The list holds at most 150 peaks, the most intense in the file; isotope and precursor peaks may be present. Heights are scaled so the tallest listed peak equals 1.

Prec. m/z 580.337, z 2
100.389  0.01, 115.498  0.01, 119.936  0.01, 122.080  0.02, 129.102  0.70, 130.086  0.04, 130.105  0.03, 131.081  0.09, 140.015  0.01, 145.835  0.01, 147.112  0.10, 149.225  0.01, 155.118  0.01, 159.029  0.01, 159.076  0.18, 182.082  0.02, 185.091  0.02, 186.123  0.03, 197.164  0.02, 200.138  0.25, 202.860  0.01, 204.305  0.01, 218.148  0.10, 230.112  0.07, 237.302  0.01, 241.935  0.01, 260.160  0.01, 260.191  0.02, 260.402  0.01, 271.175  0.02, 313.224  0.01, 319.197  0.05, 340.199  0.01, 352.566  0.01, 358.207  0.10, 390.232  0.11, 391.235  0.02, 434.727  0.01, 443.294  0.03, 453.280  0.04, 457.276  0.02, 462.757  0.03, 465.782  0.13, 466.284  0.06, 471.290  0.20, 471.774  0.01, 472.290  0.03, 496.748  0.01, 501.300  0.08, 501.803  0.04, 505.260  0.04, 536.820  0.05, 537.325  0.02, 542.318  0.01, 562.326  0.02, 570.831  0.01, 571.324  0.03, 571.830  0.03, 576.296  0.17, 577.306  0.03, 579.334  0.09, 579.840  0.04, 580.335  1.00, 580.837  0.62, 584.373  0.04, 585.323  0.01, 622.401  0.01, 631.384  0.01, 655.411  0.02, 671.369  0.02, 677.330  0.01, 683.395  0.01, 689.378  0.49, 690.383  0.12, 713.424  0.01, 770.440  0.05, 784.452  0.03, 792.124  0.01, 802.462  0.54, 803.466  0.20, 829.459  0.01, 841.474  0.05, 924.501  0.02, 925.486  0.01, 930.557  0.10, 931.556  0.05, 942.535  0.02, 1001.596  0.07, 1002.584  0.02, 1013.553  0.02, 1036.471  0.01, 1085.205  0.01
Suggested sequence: SAAKILADATAK - 0.99
Matched intensity: 90% | From protein: Talin-1 (TLN1, Q9Y490) | Position in protein: 858-869 | Measured neutral mass: 1158.659 Da | Order not shown by the fragments: none
Marked peaks:
mz,ion
129.102,y1-18
130.086,y1-17
130.105,y1-18 iso1
131.081,a2
147.112,y1
159.076,b2
200.138,y2-18
218.148,y2
230.112,b3
271.175,internal-AAK
313.224,internal-AKI
319.197,y3
340.199,b4-18
358.207,b4
390.232,y4
391.235,y4 iso1
443.294,a5
453.280,b5-18
462.757,b10-18(2+)
465.782,y9(2+)
466.284,y9(2+) iso1
471.290,b5
472.290,b5 iso1
501.300,y10(2+)
501.803,y10(2+) iso1
505.260,y5
536.820,y11(2+)
537.325,y11(2+) iso1
571.324,precursor-18(2+)
571.830,precursor-18(2+) iso1
576.296,y6
580.335,precursor(2+)
580.837,precursor(2+) iso1
584.373,b6
655.411,b7
671.369,y7-18
689.378,y7
690.383,y7 iso1
770.440,b8
784.452,y8-18
802.462,y8
803.466,y8 iso1
841.474,b9
925.486,b10-17
930.557,y9
931.556,y9 iso1
1001.596,y10
1013.553,b11

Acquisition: The biological source of the sample is Homo sapiens. Fragmentation type: HCD.